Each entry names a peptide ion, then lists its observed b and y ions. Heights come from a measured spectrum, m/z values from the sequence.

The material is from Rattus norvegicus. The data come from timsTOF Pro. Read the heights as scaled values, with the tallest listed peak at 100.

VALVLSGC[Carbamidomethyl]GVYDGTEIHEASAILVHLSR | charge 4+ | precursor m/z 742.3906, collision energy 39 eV
256.651	59	y4^2+
284.197	100	b3
375.235	52	y3
383.265	46	b4
496.349	28	b5
512.294	93	y4
583.381	35	b6
598.343	41	y11^2+
611.362	31	y5
640.403	35	b7
666.873	61	y12^2+
724.446	13	y6
800.433	16	b8
837.531	46	y7
866.971	49	y16^2+
908.568	17	y8
924.484	47	y17^2+
956.523	15	b10
995.600	40	y9
1006.016	49	y18^2+
1055.550	35	y19^2+
1066.637	24	y10
1084.061	31	y20^2+
1164.076	19	y21^2+
1192.587	39	y22^2+
1195.679	21	y11
1236.103	11	y23^2+
1332.738	28	y12
1445.822	17	y13

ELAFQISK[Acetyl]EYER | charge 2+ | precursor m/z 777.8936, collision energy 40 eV
304.162	100	y2
314.171	48	b3
467.225	60	y3
589.298	54	b5
596.267	53	y4
702.382	37	b6
766.373	48	y5
789.414	9	b7
853.405	58	y6
966.489	43	y7
1094.548	82	y8
1241.616	44	y9
1312.653	39	y10
1380.668	24	b11

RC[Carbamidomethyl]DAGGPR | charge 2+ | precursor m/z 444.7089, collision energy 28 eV
386.215	18	y4
432.166	62	b3
457.252	69	y5
503.203	67	b4
560.225	100	b5
572.279	65	y6
617.246	87	b6
714.299	55	b7
732.309	54	y7

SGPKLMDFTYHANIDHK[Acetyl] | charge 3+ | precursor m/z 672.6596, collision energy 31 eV
438.718	100	b8^2+
489.242	75	b9^2+
520.251	11	y8^2+
570.775	68	y9^2+
876.428	51	b8
876.432	68	y7
936.459	22	y15^2+
977.476	53	b9
1039.496	55	y8
1140.539	20	b10
1140.543	30	y9

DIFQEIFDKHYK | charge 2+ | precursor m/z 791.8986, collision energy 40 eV
229.118	61	b2
310.176	31	y2
376.187	66	b3
447.235	52	y3
504.245	54	b4
575.330	97	y4
633.288	88	b5
690.357	65	y5
746.372	44	b6
837.425	93	y6
893.440	48	b7
950.509	100	y7
1008.467	23	b8
1079.552	84	y8
1136.562	24	b9
1207.611	57	y9
1273.621	41	b10
1354.679	23	y10
1436.684	60	b11

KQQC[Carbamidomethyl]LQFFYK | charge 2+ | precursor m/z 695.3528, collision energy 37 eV
310.176	100	y2
457.245	70	y3
545.250	59	b4
604.313	23	y4
658.334	41	b5
732.372	19	y5
786.393	23	b6
845.456	43	y6
933.461	52	b7
1080.530	41	b8
1133.545	67	y8